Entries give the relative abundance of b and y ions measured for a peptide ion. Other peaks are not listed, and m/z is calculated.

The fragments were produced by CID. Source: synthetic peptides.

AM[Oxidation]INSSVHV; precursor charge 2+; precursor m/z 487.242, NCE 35
  219.080 <320> b2
  255.145 <60> y2
  332.164 <170> b3
  354.214 <30> y3
  378.206 <20> y7^2
  428.703 <260> b8^2
  441.246 <130> y4
  446.207 <140> b4
  451.724 <190> y8^2
  528.278 <160> y5
  533.239 <30> b5
  642.321 <490> y6
  719.339 <20> b7
  755.405 <999> y7
  856.398 <20> b8

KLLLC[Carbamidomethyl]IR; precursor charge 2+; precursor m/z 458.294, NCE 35
  175.119 <30> y1
  242.186 <80> b2
  288.203 <20> y2
  337.705 <50> y5^2
  355.270 <70> b3
  448.234 <160> y3
  468.354 <50> b4
  561.318 <360> y4
  628.385 <20> b5
  674.402 <999> y5
  741.469 <40> b6
  787.486 <889> y6

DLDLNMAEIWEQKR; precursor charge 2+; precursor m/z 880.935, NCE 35
  303.214 <40> y2
  344.145 <210> b3
  431.272 <190> y3
  457.229 <60> b4
  494.764 <30> y7^2
  530.283 <30> y8^2
  560.315 <300> y4
  571.272 <90> b5
  595.803 <70> y9^2
  652.824 <270> y10^2
  702.313 <260> b6
  709.366 <929> y11^2
  746.394 <999> y5
  766.880 <360> y12^2
  773.350 <120> b7
  793.880 <90> b13^2
  823.422 <809> y13^2
  859.478 <899> y6
  902.392 <140> b8
  988.521 <669> y7
  1015.477 <150> b9
  1059.558 <849> y8
  1190.599 <480> y9
  1201.556 <70> b10
  1304.642 <430> y10
  1330.598 <50> b11
  1417.726 <40> y11
  1458.657 <20> b12
  1532.753 <50> y12
  1586.752 <70> b13

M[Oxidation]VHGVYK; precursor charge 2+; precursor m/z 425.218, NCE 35
  147.113 <121> y1
  247.111 <138> b2
  270.634 <34> b5^2
  302.166 <207> y5^2
  310.176 <207> y2
  352.165 <52> b6^2
  384.170 <810> b3
  409.245 <121> y3
  441.191 <34> b4
  466.266 <396> y4
  540.260 <327> b5
  603.325 <999> y5
  702.393 <69> y6
  703.323 <396> b6

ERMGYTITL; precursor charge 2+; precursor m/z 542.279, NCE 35
  233.150 <559> y2
  286.151 <30> b2
  346.234 <50> y3
  417.191 <50> b3
  426.208 <90> b7^2
  447.281 <110> y4
  474.213 <10> b4
  476.731 <999> b8^2
  477.758 <20> y8^2
  637.276 <150> b5
  667.366 <30> y6
  738.324 <90> b6
  798.407 <40> y7
  851.408 <849> b7
  952.456 <180> b8

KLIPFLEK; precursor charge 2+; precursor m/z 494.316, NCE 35
  147.113 <15> y1
  242.186 <59> b2
  276.155 <29> y2
  355.270 <220> b3
  356.741 <44> b6^2
  389.239 <29> y3
  536.308 <15> y4
  599.392 <15> b5
  633.361 <999> y5
  712.476 <59> b6
  746.445 <602> y6
  841.518 <103> b7
  859.529 <661> y7

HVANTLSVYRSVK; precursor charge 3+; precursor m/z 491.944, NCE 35
  147.113 <20> y1
  237.135 <110> b2
  262.135 <10> b5^2
  308.172 <10> b3
  318.677 <30> b6^2
  326.692 <20> y5^2
  333.213 <30> y3
  362.193 <40> b7^2
  376.227 <40> y6^2
  411.727 <20> b8^2
  419.743 <110> y7^2
  422.215 <30> b4
  476.285 <40> y8^2
  523.262 <240> b5
  526.809 <20> y9^2
  571.309 <20> b10^2
  583.830 <40> y10^2
  614.825 <120> b11^2
  619.349 <999> y11^2
  636.346 <60> b6
  652.378 <370> y5
  664.359 <220> b12^2
  668.883 <420> y12^2
  723.378 <130> b7
  751.446 <70> y6
  822.447 <20> b8
  838.478 <250> y7

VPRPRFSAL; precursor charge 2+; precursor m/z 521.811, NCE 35
  197.128 <30> b2
  203.139 <70> y2
  290.171 <20> y3
  303.695 <280> b5^2
  353.230 <210> b3
  377.230 <60> b6^2
  420.746 <150> b7^2
  423.751 <210> y7^2
  437.239 <20> y4
  450.282 <50> b4
  456.264 <410> b8^2
  472.277 <430> y8^2
  593.341 <20> y5
  606.383 <50> b5
  690.393 <999> y6
  846.494 <20> y7
  911.521 <20> b8
  943.547 <10> y8

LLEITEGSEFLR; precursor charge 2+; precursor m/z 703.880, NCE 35
  227.175 <170> b2
  288.203 <90> y2
  356.218 <380> b3
  435.271 <300> y3
  469.302 <240> b4
  526.275 <60> y9^2
  564.314 <190> y4
  570.350 <200> b5
  590.796 <180> y10^2
  647.338 <130> y11^2
  651.346 <250> y5
  708.367 <100> y6
  756.414 <100> b7
  837.410 <529> y7
  843.446 <70> b8
  938.458 <999> y8
  972.488 <110> b9
  1051.542 <420> y9
  1119.557 <70> b10
  1180.584 <330> y10
  1232.641 <80> b11

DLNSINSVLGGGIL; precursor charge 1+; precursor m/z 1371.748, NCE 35
  529.334 <30> y6
  628.403 <20> y7
  657.320 <20> b6
  715.435 <30> y8
  744.352 <20> b7
  829.478 <80> y9
  843.421 <90> b8
  942.562 <10> y10
  956.505 <160> b9
  1013.526 <80> b10
  1029.594 <30> y11
  1070.548 <100> b11
  1127.569 <280> b12
  1143.637 <40> y12
  1240.653 <999> b13

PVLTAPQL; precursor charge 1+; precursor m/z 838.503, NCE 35
  310.213 <90> b3
  357.213 <999> y3
  411.260 <70> b4
  428.250 <130> y4
  482.297 <629> b5
  529.298 <100> y5
  579.350 <40> b6
  642.382 <130> y6
  707.409 <330> b7